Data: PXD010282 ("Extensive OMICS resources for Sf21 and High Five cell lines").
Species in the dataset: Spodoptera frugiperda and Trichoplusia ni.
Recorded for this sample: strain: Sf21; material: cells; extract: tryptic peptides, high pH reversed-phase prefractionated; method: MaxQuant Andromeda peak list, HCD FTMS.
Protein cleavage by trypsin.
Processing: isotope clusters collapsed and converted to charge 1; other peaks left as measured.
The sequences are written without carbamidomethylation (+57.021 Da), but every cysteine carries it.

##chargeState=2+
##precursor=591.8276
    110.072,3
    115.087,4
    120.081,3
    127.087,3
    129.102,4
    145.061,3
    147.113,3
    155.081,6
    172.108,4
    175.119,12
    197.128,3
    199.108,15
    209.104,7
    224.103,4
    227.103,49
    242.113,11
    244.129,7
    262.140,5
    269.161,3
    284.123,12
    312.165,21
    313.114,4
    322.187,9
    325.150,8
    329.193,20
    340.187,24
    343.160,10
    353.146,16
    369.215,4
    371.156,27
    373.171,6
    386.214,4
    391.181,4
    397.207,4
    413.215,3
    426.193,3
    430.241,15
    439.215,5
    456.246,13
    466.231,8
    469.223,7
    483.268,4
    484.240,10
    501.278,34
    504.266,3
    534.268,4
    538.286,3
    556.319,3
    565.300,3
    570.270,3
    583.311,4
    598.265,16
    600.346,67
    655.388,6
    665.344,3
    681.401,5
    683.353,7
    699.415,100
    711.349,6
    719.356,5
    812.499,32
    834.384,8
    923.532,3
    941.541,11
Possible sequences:
1. SGPEIVVATPGR (confidence 0.99)
Theoretical neutral mass: 1181.6404 Da
Error: +0.2 ppm
Intensity explained: 77%
Bond coverage: 9 of 11
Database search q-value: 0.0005
Observed mass: 1181.641 Da
What each peak is: 175.119 y1; 329.193 y3; 430.241 y4; 501.278 y5; 600.346 y6; 699.415 y7; 812.499 y8; 941.541 y9; 145.061 b2; 242.113 b3; 371.156 b4; 484.240 b5; 583.311 b6; 312.165 y3-NH3; 413.215 y4-NH3; 483.268 y5-H2O; 681.401 y7-H2O; 923.532 y9-H2O; 224.103 b3-H2O; 353.146 b4-H2O; 466.231 b5-H2O; 565.300 b6-H2O; 343.160 a4; 456.246 a5; 127.087 internal-GP-CO; 155.081 internal-GP; 199.108 internal-TP; 227.103 internal-PE; 284.123 internal-GPE; 340.187 internal-PEI; 369.215 internal-VATP; 397.207 internal-GPEI